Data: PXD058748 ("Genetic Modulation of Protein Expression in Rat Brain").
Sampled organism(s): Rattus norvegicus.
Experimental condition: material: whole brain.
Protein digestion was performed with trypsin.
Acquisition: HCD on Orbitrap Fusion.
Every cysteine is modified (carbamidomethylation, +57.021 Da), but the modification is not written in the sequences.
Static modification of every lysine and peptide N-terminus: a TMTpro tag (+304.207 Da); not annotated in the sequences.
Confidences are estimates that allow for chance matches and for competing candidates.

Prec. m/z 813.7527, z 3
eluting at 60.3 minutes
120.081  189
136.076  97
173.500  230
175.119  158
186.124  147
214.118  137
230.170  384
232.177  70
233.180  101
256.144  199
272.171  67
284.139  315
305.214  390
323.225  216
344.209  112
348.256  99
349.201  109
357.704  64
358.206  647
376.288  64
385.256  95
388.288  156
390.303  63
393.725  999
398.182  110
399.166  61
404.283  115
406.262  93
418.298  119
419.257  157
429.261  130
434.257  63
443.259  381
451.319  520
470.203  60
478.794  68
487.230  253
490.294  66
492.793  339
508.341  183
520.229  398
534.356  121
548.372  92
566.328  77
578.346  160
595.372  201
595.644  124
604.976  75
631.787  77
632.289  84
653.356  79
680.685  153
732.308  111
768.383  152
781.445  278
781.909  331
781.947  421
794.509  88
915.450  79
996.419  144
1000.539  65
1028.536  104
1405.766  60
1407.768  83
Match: TATHAVVFAQLYTPDGQCR [very strong]
PTMs: only the fixed ones; Formula: C101[13C]7H168N28[15N]2O32S; Theoretical neutral mass: 2438.2337 Da; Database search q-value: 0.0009; From protein: Peroxisomal acyl-coenzyme A oxidase 3 (Acox3, Q63448); Taxon: Rattus norvegicus; Precursor neutral mass: 2438.236 Da; Order not fixed by the main ion series: A2-T3, A9-L11, Y12-T13, P14-D15, G16-C18
Peaks accounted for: 393.725 -> b5++ | 358.206 -> b4++ | 520.229 -> y4 | 305.214 -> cleaved tag | 443.259 -> b6++ | 492.793 -> b7++ | 120.081 -> Imm-F | 578.346 -> b3 | 175.119 -> y1 | 996.419 -> y8 | 732.308 -> y6 | 349.201 -> b4-H2O++ | 136.076 -> Imm-Y | 406.262 -> b1 | 566.328 -> b8++ | 434.257 -> b6-H2O++